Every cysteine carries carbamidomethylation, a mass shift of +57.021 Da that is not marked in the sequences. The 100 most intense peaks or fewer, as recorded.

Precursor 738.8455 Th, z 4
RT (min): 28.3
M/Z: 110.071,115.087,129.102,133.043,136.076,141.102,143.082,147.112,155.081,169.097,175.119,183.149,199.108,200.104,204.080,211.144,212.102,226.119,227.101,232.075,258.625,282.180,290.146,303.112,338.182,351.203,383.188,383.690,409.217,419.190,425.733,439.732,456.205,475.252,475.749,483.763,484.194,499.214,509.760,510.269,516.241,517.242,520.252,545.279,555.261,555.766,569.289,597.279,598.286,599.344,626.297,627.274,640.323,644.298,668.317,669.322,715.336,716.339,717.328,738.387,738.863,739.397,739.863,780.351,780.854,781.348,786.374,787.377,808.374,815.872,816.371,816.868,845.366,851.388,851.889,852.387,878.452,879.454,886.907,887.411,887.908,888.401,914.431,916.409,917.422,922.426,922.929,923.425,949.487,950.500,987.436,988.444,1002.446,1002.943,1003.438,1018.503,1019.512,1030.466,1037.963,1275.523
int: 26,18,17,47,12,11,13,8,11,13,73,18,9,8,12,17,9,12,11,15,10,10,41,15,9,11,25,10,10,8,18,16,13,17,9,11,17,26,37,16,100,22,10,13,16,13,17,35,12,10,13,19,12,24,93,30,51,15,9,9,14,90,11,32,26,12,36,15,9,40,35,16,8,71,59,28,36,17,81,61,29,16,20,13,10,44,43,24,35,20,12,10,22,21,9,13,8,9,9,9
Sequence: MQSHLAPLACAAAAGRAGGSCQAAQPEDR
How sure: firm, 99%
Other possibilities: none found
Modifications: only the fixed ones
Formula: C118H194N42O41S3
Precursor mass error: -0.7 ppm
Intensity explained: 79%
Precursor neutral mass: 2951.353 Da
Peak annotations: Imm-H at 110.071, AA-CO internal at 115.087, Imm-C(cam) at 133.043, AP-CO internal at 141.102, AA internal at 143.082, AP internal at 169.097, y1 at 175.119, PL-CO internal at 183.149, PE-CO internal at 199.108, QA internal at 200.104, AC-CO internal at 204.080, PL internal at 211.144, QP internal at 226.119, PE internal at 227.101, AC internal at 232.075, y4++ at 258.625, LAP internal at 282.180, y2 at 290.146, ACA internal at 303.112, SHL internal at 338.182, b7++ at 383.188, b7++ isotope at 383.690, SHLA internal at 409.217, y3 at 419.190, b8++ at 439.732, b9++ at 475.252, b4 at 484.194, y4-NH3 at 499.214, y4 at 516.241, y4 isotope at 517.242, b10++ at 555.261, b10++ isotope at 555.766, a5 at 569.289, b5 at 597.279, b5 isotope at 598.286, b12++ at 626.297, y5-NH3 at 627.274, a6 at 640.323, y5 at 644.298, b6 at 668.317, b6 isotope at 669.322, y6 at 715.336, y6 isotope at 716.339, b15-NH3++ at 717.328, y15++ at 780.351, y15++ isotope at 780.854, y7 at 786.374, y7 isotope at 787.377, y16++ at 815.872, y16++ isotope at 816.371, y16++ 2nd isotope at 816.868, y17++ at 851.388, y17++ isotope at 851.889, y17++ 2nd isotope at 852.387, b8 at 878.452, b8 isotope at 879.454, y18++ at 886.907, y18++ isotope at 887.411, y18++ 2nd isotope at 887.908, y8 at 914.431, y19++ at 922.426, y19++ isotope at 922.929, y19++ 2nd isotope at 923.425, b9 at 949.487, y20++ at 1002.446, y20++ isotope at 1002.943, y20++ 2nd isotope at 1003.438, y21++ at 1037.963, y12 at 1275.523

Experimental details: Experimental condition: run type: standard. Fragmentation mode: HCD. The peptides are synthetic standards.